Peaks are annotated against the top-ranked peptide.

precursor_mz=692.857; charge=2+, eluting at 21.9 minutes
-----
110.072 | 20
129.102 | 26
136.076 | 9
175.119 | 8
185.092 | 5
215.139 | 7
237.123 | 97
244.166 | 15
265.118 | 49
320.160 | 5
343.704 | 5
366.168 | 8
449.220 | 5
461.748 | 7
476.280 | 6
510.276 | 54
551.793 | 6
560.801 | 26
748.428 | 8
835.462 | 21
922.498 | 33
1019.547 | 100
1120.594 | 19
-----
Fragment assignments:
175.119 y1
476.280 y4
748.428 y6
835.462 y7
922.498 y8
461.748 y8^2+
1019.547 y9
510.276 y9^2+
1120.594 y10
560.801 y10^2+
265.118 b2
366.168 b3
551.793 y10-18^2+
237.123 a2
185.092 int PS
215.139 int LT
136.076 immonium Y
Shortlist: {"TYTPSSSK(+57.02)SLTR": "fair"}

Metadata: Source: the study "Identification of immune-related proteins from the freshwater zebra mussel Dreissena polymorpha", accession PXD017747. The sample analysed here came from Dreissena polymorpha. Cleaved with trypsin. Spectra from Q Exactive HF.